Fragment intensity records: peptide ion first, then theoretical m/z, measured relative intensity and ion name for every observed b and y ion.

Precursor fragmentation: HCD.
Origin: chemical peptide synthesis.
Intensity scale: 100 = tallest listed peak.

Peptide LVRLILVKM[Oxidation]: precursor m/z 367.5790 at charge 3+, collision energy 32
166.0532(59%) y1
185.1341(9%) b3++
213.1598(9%) b2
241.6761(7%) b4++
253.6540(3%) y4++
294.1482(97%) y2
369.2609(85%) b3
393.2166(42%) y3
444.7886(12%) y7++
482.3449(78%) b4
494.3228(21%) y8++
506.3007(27%) y4
595.4290(100%) b5
619.3848(1%) y5
708.5131(6%) b6

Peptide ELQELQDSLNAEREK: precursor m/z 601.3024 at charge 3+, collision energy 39
147.1128(4%) y1
243.1339(15%) b2
371.1925(26%) b3
373.6932(15%) y6++
432.2565(28%) y3
473.7513(16%) y8++
531.2647(8%) y9++
561.2991(22%) y4
595.2940(5%) y10++
632.3362(49%) y5
746.3792(100%) y6
859.4632(34%) y7
946.4952(61%) y8
1061.5222(75%) y9
1189.5808(19%) y10

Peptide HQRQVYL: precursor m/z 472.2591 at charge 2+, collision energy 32
132.1019(15%) y1
266.1248(12%) b2
275.6459(58%) b4++
295.1652(26%) y2
325.1801(100%) b5++
406.7117(53%) b6++
422.2259(9%) b3
522.2922(4%) y4
550.2845(20%) b4
649.3528(49%) b5
678.3933(34%) y5
806.4519(88%) y6
812.4162(16%) b6

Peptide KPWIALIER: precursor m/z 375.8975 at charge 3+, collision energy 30
175.1190(50%) y1
209.1264(10%) y3++
226.1550(22%) b2
265.6685(1%) y4++
304.1616(55%) y2
412.2343(17%) b3
417.2456(100%) y3
525.3184(46%) b4
530.3297(49%) y4
596.3555(48%) b5
601.3668(22%) y5
709.4396(13%) b6

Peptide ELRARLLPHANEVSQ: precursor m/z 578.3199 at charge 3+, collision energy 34
147.0764(31%) y1
234.1084(36%) y2
313.6903(1%) b5++
426.7743(3%) b7++
475.3007(4%) b8++
543.8302(19%) b9++
579.3488(11%) b10++
636.3702(24%) b11++
700.8915(100%) b12++
750.4257(21%) b13++
793.9417(12%) b14++
852.5414(1%) b7